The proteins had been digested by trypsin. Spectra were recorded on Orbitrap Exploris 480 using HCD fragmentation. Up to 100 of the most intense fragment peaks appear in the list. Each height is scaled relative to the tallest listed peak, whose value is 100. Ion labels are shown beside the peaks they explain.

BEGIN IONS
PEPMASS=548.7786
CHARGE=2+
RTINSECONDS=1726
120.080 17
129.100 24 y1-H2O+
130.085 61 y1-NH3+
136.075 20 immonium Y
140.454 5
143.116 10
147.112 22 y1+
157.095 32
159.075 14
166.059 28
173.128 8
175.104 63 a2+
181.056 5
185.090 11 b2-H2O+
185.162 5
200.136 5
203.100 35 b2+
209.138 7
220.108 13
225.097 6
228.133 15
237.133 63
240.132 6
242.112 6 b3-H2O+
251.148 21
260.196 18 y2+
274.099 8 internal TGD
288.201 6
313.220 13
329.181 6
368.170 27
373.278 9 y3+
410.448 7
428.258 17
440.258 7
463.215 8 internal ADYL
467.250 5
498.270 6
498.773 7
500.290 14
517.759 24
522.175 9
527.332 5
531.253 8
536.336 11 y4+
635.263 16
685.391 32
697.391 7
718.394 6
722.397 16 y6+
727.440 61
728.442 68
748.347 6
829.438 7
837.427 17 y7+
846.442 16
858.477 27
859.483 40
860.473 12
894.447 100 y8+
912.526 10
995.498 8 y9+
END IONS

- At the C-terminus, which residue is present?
  That is lysine (K).

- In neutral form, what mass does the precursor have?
  1095.543 Da, i.e. (m/z − 1.00728) × 2.

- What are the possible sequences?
  TTGDADYLLK
Assignment confidence: very high, 99%

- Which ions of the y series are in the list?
  y1, y2, y3, y4, y6, y7, y8 and y9.

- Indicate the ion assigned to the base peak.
  It is y8+ at m/z 894.447: the last 8 residues (GDADYLLK), charge 1+.

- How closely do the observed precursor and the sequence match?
  Against the calculated m/z of 548.7797, the error is -2.0 ppm.